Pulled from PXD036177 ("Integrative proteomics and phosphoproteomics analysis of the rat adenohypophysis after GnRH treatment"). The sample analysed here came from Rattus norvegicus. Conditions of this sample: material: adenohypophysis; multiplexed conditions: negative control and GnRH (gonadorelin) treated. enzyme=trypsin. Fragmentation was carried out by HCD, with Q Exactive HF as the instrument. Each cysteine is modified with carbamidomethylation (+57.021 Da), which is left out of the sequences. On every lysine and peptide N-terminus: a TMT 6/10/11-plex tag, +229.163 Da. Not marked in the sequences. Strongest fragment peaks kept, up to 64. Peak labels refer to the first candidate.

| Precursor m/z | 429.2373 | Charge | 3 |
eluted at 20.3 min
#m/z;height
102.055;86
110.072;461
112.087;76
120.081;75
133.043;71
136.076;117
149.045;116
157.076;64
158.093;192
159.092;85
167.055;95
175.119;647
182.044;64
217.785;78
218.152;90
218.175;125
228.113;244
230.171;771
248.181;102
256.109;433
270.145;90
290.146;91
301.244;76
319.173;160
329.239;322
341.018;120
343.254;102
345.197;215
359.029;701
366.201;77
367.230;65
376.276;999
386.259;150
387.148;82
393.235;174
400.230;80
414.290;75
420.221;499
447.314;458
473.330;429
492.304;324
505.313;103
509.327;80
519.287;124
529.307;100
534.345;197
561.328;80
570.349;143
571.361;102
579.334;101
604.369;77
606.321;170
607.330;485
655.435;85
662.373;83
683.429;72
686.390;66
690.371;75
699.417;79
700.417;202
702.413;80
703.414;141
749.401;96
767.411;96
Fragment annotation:
- imm R-NH3, 112.087
- imm Y, 136.076
- y_1-NH3, 158.093
- y_1, 175.119
- cleaved tag, 230.171
- a_1, 301.244
- y_3, 319.173
- b_1, 329.239
- y_4, 420.221
- b_2, 492.304
- y_5, 519.287
- b_3-H2O, 561.328
- b_3, 579.334
- y_6, 606.321
- b_4-H2O, 662.373
- b_5-H2O, 749.401
- b_5, 767.411
Best candidate: VYSTSVTGSR
P(correct): 99%
Mods: only the fixed ones
Precursor error: +1.9 ppm
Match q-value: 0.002
Source protein: SH3 domain-binding glutamic acid-rich-like protein 3 (Sh3bgrl3, B2RZ27)
Location: 6-15
Protein's organism: Rattus norvegicus
Neutral mass: 1284.690 Da
Residues the ladder does not order: G8-S9